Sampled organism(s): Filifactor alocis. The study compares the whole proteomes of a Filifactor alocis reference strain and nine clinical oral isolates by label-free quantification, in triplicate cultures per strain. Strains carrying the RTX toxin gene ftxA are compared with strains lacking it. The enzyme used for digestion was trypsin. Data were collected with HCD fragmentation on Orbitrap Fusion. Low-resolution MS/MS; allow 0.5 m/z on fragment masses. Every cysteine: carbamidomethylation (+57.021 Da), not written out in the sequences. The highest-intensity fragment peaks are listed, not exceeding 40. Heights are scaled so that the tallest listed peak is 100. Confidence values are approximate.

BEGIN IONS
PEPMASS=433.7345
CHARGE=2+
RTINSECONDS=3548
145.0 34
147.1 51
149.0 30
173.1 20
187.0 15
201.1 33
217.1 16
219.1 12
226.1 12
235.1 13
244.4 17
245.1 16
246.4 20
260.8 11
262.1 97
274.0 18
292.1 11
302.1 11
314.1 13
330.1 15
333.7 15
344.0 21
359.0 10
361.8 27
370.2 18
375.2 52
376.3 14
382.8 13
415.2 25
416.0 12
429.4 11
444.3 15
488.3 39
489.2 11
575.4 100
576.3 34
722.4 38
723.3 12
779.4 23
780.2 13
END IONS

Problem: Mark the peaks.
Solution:
147.1  y1 +K
262.1  y2 +D
375.2  y3 +L
488.3  y4 +L
575.4  y5 +S
722.4  y6 +F
361.8  y6^2
779.4  y7 +G
145.0  b2 +SG
292.1  b3 +F
274.0  b3-H2O
245.1  y2-NH3 or y4^2
376.3  y3 iso1
489.2  y4 iso1
576.3  y5 iso1
723.3  y6 iso1
780.2  y7 iso1

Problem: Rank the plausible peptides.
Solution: SGFSLLDK
ID confidence: 0.99